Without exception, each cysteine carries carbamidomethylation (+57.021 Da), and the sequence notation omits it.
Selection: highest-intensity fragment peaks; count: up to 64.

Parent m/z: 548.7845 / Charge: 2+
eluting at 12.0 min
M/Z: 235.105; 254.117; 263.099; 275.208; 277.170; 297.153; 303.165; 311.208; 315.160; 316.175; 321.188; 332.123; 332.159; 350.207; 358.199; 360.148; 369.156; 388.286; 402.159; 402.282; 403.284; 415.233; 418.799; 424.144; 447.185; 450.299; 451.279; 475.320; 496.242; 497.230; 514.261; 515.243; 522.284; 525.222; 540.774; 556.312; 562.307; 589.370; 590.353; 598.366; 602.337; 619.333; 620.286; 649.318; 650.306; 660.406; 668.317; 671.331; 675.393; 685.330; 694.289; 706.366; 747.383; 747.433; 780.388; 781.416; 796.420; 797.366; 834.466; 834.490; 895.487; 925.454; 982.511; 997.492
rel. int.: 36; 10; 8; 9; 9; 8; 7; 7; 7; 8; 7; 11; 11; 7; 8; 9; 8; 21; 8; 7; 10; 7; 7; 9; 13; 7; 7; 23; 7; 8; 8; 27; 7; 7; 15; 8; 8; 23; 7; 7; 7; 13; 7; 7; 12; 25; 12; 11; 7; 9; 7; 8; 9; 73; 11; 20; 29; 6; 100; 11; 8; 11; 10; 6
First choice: DFSSANSLKK - 0.99
PTMs: none
Monoisotopic mass: 1095.5560 Da
Precursor mass error: -1.4 ppm
Intensity explained: 40%
Bond coverage: 7 of 9
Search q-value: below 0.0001
Neutral mass: 1095.554 Da
Residues whose order the peaks leave open: D1-F2
Annotation:
- y8, 834.47
- y7, 747.43
- a2, 235.11
- y6, 660.41
- y4, 475.32
- y5, 589.37
- y3, 388.29
- b3-H2O, 332.12
- y2, 275.21
- int. SSAN, 360.15
- b2, 263.10
Likely co-fragmented peptide: VAEFSCVRK, 2+, precursor 548.28. Ions: y3 402.28, y4 562.31, b6 694.29, y7 925.45

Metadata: Enzymatic digestion was performed using trypsin. Data were collected on timsTOF Pro.